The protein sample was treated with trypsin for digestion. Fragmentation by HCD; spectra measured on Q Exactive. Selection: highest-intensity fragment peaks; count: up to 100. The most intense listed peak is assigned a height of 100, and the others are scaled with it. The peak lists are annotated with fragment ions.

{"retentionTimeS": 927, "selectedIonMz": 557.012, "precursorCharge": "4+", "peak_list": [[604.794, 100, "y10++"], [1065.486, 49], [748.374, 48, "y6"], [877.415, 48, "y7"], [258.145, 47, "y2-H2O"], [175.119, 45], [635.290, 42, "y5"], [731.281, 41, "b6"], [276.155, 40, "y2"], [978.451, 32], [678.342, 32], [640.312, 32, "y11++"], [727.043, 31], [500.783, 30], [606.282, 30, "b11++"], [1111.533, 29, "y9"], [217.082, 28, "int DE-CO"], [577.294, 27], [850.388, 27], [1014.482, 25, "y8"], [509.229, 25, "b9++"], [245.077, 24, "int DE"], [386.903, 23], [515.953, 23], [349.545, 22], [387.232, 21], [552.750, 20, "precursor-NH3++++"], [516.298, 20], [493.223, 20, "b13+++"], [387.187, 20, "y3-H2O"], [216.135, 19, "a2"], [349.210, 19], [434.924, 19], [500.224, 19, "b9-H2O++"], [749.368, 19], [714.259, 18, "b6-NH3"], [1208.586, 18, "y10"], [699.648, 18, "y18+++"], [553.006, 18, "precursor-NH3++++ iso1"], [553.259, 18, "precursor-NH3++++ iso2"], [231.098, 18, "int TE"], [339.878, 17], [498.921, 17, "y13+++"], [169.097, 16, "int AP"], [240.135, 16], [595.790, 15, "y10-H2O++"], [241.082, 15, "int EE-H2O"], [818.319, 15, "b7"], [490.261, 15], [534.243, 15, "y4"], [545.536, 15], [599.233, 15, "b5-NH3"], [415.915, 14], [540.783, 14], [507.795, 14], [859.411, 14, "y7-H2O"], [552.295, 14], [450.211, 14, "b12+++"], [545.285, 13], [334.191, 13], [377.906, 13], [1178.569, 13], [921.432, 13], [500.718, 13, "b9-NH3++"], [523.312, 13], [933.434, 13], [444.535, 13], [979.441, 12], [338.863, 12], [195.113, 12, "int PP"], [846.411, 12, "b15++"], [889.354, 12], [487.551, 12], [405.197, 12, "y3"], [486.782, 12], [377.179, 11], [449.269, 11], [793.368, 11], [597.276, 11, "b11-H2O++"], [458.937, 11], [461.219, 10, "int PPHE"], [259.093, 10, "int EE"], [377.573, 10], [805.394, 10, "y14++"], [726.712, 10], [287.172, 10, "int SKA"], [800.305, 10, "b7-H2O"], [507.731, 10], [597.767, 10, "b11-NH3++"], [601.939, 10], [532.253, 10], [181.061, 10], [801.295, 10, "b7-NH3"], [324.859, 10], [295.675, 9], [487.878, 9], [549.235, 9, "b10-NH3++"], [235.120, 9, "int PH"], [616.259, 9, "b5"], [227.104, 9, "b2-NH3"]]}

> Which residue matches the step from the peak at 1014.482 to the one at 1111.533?
The step is 97.051; proline (P) has residue mass 97.053 and matches it.

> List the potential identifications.
KDEENDSKAPPHELTEEEK
Probability: 99%

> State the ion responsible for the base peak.
The annotation at m/z 604.794 is y10++, which stands for the last 10 residues (PPHELTEEEK), charge 2+.

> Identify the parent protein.
Cytoplasmic dynein 1 intermediate chain 2 (DYNC1I2, Q13409), residues 195 to 213.

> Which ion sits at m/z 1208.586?
At m/z 1208.586 the ion is y10, which denotes the last 10 residues (PPHELTEEEK), charge 1+.